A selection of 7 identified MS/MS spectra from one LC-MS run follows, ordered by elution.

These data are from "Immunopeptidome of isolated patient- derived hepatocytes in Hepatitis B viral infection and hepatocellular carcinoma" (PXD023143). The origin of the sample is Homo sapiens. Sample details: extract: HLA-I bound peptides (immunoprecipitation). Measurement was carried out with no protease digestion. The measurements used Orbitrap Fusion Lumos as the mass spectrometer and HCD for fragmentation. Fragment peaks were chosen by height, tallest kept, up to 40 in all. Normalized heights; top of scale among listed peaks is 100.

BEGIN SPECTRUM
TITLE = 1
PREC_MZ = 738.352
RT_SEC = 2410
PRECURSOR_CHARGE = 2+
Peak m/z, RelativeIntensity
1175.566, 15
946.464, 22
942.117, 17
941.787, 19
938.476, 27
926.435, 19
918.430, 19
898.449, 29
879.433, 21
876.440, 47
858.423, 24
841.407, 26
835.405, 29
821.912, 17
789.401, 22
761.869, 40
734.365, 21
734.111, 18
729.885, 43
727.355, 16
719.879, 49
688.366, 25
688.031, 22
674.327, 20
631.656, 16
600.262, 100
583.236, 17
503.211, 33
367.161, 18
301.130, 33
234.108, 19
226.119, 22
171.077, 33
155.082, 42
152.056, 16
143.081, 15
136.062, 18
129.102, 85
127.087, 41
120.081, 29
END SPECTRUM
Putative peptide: YHKVNFSPPGDTN
Confidence in the match: 0.90
Calculated monoisotopic mass: 1474.6841 Da | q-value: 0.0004 | From protein: Hydroxymethylglutaryl-CoA synthase, mitochondrial (HMGCS2, P54868) | Precursor neutral mass: 1474.689 Da
Ions assigned: [(120.081, "F immonium"), (234.108, "y2"), (301.130, "b2"), (367.161, "internal-PPGD"), (503.211, "y5"), (583.236, "y6-NH3"), (600.262, "y6"), (789.401, "b6"), (858.423, "b7-H2O"), (876.440, "b7"), (1175.566, "y11")]

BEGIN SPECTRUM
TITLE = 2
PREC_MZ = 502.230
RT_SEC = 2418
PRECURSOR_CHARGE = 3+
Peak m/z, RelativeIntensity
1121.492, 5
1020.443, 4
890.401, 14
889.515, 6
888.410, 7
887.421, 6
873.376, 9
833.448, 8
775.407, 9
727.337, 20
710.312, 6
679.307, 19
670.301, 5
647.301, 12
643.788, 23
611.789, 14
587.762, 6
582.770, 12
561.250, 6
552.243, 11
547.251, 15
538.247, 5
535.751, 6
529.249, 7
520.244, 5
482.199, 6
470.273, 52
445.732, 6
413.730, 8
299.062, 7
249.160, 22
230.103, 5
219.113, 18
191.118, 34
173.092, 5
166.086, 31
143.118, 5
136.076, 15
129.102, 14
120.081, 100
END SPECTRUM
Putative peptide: FATDDRKEGM[+15.9949]TAF
Confidence in the match: 0.90
Calculated monoisotopic mass: 1503.6664 Da | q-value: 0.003 | From protein: Enoyl-CoA hydratase, mitochondrial (ECHS1, P30084) | Precursor neutral mass: 1503.668 Da
Ions assigned: [(120.081, "F immonium"), (166.086, "y1"), (173.092, "internal-AT"), (191.118, "a2"), (219.113, "b2"), (535.751, "y9^2+"), (611.789, "y11-CH4SO^2+"), (643.788, "y11^2+"), (670.301, "b12^2+"), (679.307, "y12^2+")]

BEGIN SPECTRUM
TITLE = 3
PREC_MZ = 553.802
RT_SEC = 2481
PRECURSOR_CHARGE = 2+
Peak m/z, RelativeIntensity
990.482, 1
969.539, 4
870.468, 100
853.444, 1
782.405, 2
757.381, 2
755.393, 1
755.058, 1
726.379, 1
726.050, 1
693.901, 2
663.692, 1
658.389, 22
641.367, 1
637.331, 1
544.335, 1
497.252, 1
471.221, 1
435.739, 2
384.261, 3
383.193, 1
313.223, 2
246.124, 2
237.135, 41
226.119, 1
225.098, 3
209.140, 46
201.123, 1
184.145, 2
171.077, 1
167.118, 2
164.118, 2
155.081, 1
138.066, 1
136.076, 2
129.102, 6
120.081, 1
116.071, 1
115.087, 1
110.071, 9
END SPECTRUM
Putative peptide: HVPDQREII
Confidence in the match: 0.90
Calculated monoisotopic mass: 1105.5880 Da | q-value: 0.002 | From protein: Phosphoenolpyruvate carboxykinase [GTP], mitochondrial (PCK2, Q16822) | Precursor neutral mass: 1105.589 Da
Ions assigned: [(110.071, "H immonium"), (209.140, "a2"), (237.135, "b2"), (435.739, "y7^2+"), (641.367, "y5-NH3"), (658.389, "y5"), (853.444, "y7-NH3"), (870.468, "y7"), (969.539, "y8")]

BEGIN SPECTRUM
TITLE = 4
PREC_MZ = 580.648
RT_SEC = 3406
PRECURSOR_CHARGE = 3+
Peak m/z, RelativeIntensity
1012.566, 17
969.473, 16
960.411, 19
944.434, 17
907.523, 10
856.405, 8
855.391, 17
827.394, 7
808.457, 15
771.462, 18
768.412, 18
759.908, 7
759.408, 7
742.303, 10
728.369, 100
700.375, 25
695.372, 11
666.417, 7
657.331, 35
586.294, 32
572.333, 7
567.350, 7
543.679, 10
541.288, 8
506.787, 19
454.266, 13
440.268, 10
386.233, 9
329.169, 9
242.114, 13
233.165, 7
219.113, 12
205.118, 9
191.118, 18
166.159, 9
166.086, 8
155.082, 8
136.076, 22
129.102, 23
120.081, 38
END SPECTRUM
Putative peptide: RVSQDAAPGSPLDKLVS
Confidence in the match: 0.90
Calculated monoisotopic mass: 1738.9214 Da | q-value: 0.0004 | From protein: Hydroxymethylglutaryl-CoA synthase, mitochondrial (HMGCS2, P54868) | Precursor neutral mass: 1738.922 Da
Ions assigned: [(120.081, "b2-NH3^2+"), (155.082, "internal-PG"), (205.118, "y2"), (242.114, "internal-PGS"), (329.169, "b6^2+"), (386.233, "y7^2+"), (454.266, "internal-PLDK"), (506.787, "y10^2+"), (567.350, "internal-PLDKL"), (586.294, "b5"), (657.331, "b6"), (666.417, "internal-PLDKLV"), (700.375, "a7"), (728.369, "b7"), (759.408, "b15-H2O^2+"), (759.908, "b15-H2O^2+ M+1"), (768.412, "b15^2+"), (771.462, "y7"), (969.473, "b10"), (1012.566, "y10")]

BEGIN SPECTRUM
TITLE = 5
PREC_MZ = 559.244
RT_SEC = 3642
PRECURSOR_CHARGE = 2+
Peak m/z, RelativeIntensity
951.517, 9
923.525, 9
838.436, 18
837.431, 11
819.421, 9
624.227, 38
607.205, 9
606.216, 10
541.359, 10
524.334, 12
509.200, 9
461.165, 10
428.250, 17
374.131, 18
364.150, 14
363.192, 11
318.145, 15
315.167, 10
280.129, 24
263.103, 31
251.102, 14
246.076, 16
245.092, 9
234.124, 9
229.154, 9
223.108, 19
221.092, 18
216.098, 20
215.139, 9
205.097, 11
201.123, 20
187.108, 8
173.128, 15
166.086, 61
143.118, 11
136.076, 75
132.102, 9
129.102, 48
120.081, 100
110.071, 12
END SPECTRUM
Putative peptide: YSSGNDLTNF
Confidence in the match: 0.99
Calculated monoisotopic mass: 1116.4724 Da | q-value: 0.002 | From protein: Enoyl-CoA delta isomerase 2 (ECI2, O75521) | Precursor neutral mass: 1116.473 Da
Ions assigned: [(120.081, "F immonium"), (136.076, "Y immonium"), (166.086, "y1"), (215.139, "internal-LT"), (216.098, "internal-TN"), (223.108, "a2"), (251.102, "b2"), (263.103, "y2-NH3"), (280.129, "y2"), (364.150, "y3-NH3"), (374.131, "internal-SGND"), (509.200, "b5"), (606.216, "b6-H2O"), (607.205, "b6-NH3"), (624.227, "b6")]

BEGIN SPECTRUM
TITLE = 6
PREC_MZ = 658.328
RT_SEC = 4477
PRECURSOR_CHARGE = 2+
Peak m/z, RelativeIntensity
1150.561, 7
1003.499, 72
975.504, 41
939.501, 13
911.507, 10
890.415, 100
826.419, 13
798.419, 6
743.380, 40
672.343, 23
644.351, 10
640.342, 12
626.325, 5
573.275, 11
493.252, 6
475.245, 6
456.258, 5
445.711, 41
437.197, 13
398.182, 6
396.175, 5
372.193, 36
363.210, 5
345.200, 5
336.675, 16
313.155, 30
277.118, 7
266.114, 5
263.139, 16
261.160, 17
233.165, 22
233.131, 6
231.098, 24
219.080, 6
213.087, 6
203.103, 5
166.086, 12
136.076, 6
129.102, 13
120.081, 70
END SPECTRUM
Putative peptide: RSSQNVAM[+15.9949]IFF
Confidence in the match: 0.99
Calculated monoisotopic mass: 1314.6391 Da | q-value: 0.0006 | From protein: Corticotropin-releasing factor-binding protein (CRHBP, P24387) | Precursor neutral mass: 1314.641 Da
Ions assigned: [(120.081, "F immonium"), (166.086, "y1"), (219.080, "internal-AM[+15.9949]"), (233.165, "internal-IF-CO"), (261.160, "internal-IF"), (313.155, "y2"), (336.675, "b6^2+"), (372.193, "b7^2+"), (437.197, "b8-NH3^2+"), (445.711, "b8^2+"), (493.252, "b9-H2O^2+"), (573.275, "b5"), (626.325, "precursor-CH4SO^2+"), (644.351, "a6"), (672.343, "b6"), (743.380, "b7"), (826.419, "b8-CH4SO"), (890.415, "b8"), (939.501, "b9-CH4SO"), (975.504, "a9"), (1003.499, "b9"), (1150.561, "b10")]

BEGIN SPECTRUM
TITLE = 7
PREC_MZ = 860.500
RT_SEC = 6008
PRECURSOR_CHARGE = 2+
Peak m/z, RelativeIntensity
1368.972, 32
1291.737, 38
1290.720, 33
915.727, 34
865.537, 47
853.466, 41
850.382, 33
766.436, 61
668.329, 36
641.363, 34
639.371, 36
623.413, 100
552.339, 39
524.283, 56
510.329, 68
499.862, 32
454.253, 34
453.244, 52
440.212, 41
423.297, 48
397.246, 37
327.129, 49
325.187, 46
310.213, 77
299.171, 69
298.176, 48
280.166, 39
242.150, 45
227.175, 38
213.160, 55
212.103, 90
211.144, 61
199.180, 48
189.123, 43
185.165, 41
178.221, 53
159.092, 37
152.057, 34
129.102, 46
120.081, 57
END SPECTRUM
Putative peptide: LLSPLVLEVDPNIQAV
Confidence in the match: 0.90
Calculated monoisotopic mass: 1718.9818 Da | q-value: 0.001 | From protein: Keratin, type II cytoskeletal 8 (KRT8, P05787) | Precursor neutral mass: 1718.985 Da
Ions assigned: [(189.123, "y2"), (199.180, "a2"), (227.175, "b2"), (280.166, "internal-LSP-H2O"), (298.176, "internal-LSP"), (299.171, "y3-H2O"), (310.213, "internal-PLV"), (325.187, "internal-PNI"), (327.129, "internal-DPN"), (397.246, "internal-SPLV"), (423.297, "internal-PLVL"), (440.212, "internal-DPNI"), (453.244, "internal-PNIQ"), (524.283, "internal-PNIQA"), (552.339, "internal-PLVLE"), (623.413, "b6"), (641.363, "y6"), (865.537, "b8"), (1290.720, "b12"), (1291.737, "y12-H2O")]